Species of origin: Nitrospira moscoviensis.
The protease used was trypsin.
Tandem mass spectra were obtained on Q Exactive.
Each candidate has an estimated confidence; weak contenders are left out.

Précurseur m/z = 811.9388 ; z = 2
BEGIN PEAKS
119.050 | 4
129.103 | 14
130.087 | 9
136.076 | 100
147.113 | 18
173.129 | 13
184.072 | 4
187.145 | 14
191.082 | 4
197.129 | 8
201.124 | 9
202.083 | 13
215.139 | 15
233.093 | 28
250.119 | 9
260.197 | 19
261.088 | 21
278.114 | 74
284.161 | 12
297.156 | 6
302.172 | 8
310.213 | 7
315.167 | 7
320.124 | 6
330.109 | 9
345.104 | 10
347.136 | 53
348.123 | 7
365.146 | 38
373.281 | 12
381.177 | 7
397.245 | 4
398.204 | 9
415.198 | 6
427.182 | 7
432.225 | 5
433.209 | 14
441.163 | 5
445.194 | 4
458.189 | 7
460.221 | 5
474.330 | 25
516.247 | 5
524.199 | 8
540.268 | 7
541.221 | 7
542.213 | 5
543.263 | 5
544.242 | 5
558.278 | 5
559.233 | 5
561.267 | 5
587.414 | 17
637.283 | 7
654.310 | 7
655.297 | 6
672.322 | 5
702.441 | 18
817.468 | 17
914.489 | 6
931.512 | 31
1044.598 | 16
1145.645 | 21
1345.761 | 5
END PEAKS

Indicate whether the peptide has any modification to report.
Yes - deamidation on N8.

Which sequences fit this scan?
YNSLTINN(deam)DITLLK
Chance of being right: 98%
Other candidates: none in contention

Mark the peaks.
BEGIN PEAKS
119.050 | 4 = n/a
129.103 | 14 = y1-H2O
130.087 | 9 = y1-NH3
136.076 | 100 = immonium Y
147.113 | 18 = y1
173.129 | 13 = internal SL-CO
184.072 | 4 = internal NS-H2O
187.145 | 14 = internal LT-CO
191.082 | 4 = n/a
197.129 | 8 = internal LT-H2O
201.124 | 9 = internal SL
202.083 | 13 = internal NS
215.139 | 15 = internal LT
233.093 | 28 = n/a
250.119 | 9 = a2
260.197 | 19 = y2
261.088 | 21 = b2-NH3
278.114 | 74 = b2
284.161 | 12 = internal SLT-H2O
297.156 | 6 = internal NSL-H2O
302.172 | 8 = internal SLT
310.213 | 7 = n/a
315.167 | 7 = internal NSL
320.124 | 6 = n/a
330.109 | 9 = n/a
345.104 | 10 = internal NN(deam)D
347.136 | 53 = b3-H2O
348.123 | 7 = b3-NH3
365.146 | 38 = b3
373.281 | 12 = y3
381.177 | 7 = n/a
397.245 | 4 = n/a
398.204 | 9 = n/a
415.198 | 6 = n/a
427.182 | 7 = n/a
432.225 | 5 = n/a
433.209 | 14 = n/a
441.163 | 5 = n/a
445.194 | 4 = internal N(deam)DIT
458.189 | 7 = internal INN(deam)D
460.221 | 5 = b4-H2O
474.330 | 25 = y4
516.247 | 5 = n/a
524.199 | 8 = n/a
540.268 | 7 = n/a
541.221 | 7 = n/a
542.213 | 5 = n/a
543.263 | 5 = n/a
544.242 | 5 = n/a
558.278 | 5 = n/a
559.233 | 5 = n/a
561.267 | 5 = b5-H2O
587.414 | 17 = y5
637.283 | 7 = n/a
654.310 | 7 = n/a
655.297 | 6 = n/a
672.322 | 5 = n/a
702.441 | 18 = y6
817.468 | 17 = y7
914.489 | 6 = y8-NH3
931.512 | 31 = y8
1044.598 | 16 = y9
1145.645 | 21 = y10
1345.761 | 5 = y12
END PEAKS

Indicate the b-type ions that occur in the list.
b2 and b3.

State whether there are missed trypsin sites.
No missed cleavages.